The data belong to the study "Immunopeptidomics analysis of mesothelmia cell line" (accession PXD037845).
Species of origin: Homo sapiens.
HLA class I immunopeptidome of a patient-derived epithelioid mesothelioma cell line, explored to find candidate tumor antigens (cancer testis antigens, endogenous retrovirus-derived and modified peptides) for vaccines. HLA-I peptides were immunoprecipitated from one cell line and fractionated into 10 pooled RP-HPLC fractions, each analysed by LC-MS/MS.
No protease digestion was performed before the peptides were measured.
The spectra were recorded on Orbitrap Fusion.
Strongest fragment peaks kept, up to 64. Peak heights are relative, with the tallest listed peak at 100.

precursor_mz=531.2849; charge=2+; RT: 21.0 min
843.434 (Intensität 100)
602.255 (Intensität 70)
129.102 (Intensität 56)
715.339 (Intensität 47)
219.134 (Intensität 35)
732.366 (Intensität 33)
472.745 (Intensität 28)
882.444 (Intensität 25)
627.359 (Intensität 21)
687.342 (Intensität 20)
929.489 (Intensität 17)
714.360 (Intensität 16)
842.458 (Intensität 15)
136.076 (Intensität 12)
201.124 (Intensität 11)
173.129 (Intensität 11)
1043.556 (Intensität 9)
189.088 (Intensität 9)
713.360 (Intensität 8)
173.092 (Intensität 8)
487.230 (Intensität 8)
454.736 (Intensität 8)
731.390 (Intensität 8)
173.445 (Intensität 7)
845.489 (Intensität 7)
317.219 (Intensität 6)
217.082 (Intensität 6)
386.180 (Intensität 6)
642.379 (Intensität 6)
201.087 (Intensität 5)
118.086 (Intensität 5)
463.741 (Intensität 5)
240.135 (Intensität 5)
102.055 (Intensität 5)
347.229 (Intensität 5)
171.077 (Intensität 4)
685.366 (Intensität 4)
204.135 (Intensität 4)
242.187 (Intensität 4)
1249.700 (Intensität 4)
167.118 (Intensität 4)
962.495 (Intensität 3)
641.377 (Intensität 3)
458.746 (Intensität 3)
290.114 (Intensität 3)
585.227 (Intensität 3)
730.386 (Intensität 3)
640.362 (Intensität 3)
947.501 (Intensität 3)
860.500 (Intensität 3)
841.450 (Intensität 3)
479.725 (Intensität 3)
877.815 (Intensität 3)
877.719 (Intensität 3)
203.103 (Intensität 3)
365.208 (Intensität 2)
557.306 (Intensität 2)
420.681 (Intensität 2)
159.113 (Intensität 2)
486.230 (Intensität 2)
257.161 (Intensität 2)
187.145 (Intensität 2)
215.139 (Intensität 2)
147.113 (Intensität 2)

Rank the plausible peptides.
1) SENRDLKTV | firm

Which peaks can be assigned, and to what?
118.086 y1, 219.134 y2, 347.229 y3, 845.489 y7, 217.082 b2, 487.230 b4, 602.255 b5, 715.339 b6, 843.434 b7, 472.745 b8++, 201.124 y2-H2O, 585.227 b5-NH3, 463.741 b8-H2O++, 189.088 a2, 687.342 a6, 242.187 internal LK, 386.180 internal NRD, 102.055 imm(E)